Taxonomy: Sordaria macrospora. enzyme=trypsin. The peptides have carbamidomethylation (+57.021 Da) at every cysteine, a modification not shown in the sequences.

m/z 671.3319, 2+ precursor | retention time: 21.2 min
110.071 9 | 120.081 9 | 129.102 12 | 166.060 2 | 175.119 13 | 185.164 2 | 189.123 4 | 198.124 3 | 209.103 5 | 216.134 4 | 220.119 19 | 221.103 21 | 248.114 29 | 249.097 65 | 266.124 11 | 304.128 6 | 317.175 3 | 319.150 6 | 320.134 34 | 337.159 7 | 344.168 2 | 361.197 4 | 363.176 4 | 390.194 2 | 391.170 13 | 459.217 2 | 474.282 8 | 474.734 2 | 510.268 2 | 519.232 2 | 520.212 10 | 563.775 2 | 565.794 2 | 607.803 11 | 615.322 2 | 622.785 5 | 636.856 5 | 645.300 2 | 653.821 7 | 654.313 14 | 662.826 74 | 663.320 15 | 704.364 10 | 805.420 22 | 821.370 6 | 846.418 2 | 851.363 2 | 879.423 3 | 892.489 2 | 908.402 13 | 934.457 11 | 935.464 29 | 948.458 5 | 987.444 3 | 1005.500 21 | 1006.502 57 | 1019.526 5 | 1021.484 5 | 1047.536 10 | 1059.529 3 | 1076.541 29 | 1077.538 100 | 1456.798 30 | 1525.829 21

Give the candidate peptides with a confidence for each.
QHAAETTELWR
Certainty: 99%

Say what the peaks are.
y1 (175.119), y2 (361.197), y3 (474.282), y5 (704.364), y6 (805.420), y7 (934.457), y8 (1005.500), y9 (1076.541), b2 (266.124), b3 (337.159), y2-NH3 (344.168), y7-NH3^2 (459.217), b2-H2O (248.114), b2-NH3 (249.097), b3-H2O (319.150), b3-NH3 (320.134), b4-NH3 (391.170), b5-H2O (519.232), b5-NH3 (520.212), b8-NH3 (851.363), int. HA (209.103), imm H (110.071)

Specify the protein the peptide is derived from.
Cytochrome c oxidase subunit 13, mitochondrial (SMACR_05406, A0A8S8ZQT7), residues 51 to 61.

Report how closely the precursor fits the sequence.
By calculation the m/z is 671.3309, which means an error of +1.4 ppm.

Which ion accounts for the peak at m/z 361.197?
m/z 361.197 is due to y2, that is, the last 2 residues (WR), charge 1+.